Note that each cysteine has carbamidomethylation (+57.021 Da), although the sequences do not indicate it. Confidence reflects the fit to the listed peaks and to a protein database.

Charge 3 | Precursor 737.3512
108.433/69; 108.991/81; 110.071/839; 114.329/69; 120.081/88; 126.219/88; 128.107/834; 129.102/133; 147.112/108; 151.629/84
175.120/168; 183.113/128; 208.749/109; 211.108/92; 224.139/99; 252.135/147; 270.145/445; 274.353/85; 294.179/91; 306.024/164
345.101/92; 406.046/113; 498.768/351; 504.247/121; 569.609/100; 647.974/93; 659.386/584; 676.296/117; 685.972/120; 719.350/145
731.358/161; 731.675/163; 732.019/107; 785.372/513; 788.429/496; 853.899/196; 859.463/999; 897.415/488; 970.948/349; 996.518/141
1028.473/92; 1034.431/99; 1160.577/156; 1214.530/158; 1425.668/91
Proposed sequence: [+42.0106]-LNFSHGSHEYHAESIANVR - 85%
Calculated monoisotopic mass: 2209.0301 Da
Mass error: +0.8 ppm
Explained intensity: 76%
From protein: Pyruvate kinase PKLR (PKLR, P30613)
Residues: 117-135
Taxon: Homo sapiens
Neutral mass: 2209.032 Da
Ion assignments:
175.12  y1
659.39  y6
788.43  y7
859.46  y8
996.52  y9
498.77  y9^2+
1425.67  y12
853.90  y15^2+
897.42  y16^2+
970.95  y17^2+
270.15  b2
504.25  b4
785.37  b7
1214.53  b10
676.30  b11^2+
252.14  b2-H2O
1034.43  b9-NH3
128.11  a1
731.36  prec-H2O^3+
731.68  prec-NH3^3+
110.07  H immonium
120.08  F immonium

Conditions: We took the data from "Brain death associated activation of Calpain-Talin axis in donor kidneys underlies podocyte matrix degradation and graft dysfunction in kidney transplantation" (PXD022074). The sample comes from Homo sapiens. The sample: run type: fraction series; material: kidney cortex biopsy, pooled; fraction: gel slice 12. The protein sample was treated with trypsin for digestion. The mass spectrometer used for acquisition was Q Exactive HF.